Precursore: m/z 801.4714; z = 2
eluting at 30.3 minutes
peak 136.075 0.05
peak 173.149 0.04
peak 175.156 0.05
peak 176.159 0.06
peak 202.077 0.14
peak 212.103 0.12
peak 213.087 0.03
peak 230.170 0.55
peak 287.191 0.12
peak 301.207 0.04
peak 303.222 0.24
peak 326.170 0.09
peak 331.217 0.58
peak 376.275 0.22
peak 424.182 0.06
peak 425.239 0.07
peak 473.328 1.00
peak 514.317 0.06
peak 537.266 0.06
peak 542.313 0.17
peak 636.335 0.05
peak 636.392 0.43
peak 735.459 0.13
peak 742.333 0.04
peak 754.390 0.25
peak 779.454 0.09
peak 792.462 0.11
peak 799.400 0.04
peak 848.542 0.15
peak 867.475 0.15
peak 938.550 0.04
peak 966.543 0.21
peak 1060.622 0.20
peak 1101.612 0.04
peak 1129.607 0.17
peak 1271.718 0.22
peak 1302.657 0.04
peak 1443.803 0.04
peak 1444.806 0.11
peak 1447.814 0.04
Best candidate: (+229.16)-TPNPDLVYPK(+229.16)
Probability: 99%
Mods: a TMT 6/10/11-plex tag on the N-terminus and a TMT 6/10/11-plex tag on K10; Calculated mass: 1600.9230 Da; Error: +3.2 ppm; Matched intensity: 86%; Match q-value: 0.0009; Protein match: SusE outer membrane protein domain-containing protein (EU348_09375, A0A411DLY6); Location: 149-158; Measured neutral mass: 1600.928 Da; Cleavage: one end was not made by the enzyme; Residues the ladder does not order: P2-N3, P4-D5
Fragment matches: {"y2": 473.328, "b1": 331.217, "tag ion": 230.170, "y3": 636.392, "b5": 754.390, "a1": 303.222, "y9": 1271.718, "y1": 376.275, "b7": 966.543, "y7": 1060.622, "b3": 542.313, "b8": 1129.607, "y5": 848.542, "b6": 867.475, "y4": 735.459, "internal PN": 212.103, "prec-H2O++": 792.462, "internal PDL": 326.170, "internal PDLV": 425.239, "a3": 514.317, "internal PNPD": 424.182, "internal PNPDL": 537.266, "imm Y": 136.075, "internal PNPDLV": 636.335, "a7": 938.550, "a8": 1101.612, "internal PD": 213.087}

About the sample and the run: This one is from Chryseobacterium sp. P567. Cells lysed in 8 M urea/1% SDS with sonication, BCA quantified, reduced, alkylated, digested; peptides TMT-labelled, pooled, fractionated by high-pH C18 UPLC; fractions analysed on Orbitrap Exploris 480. Conditions of this sample: strain: WX1; material: cells; time: 24 h; medium: doxycycline degradation medium. The digest was prepared with trypsin. The spectra come from Orbitrap Exploris 480, and fragmentation was by HCD.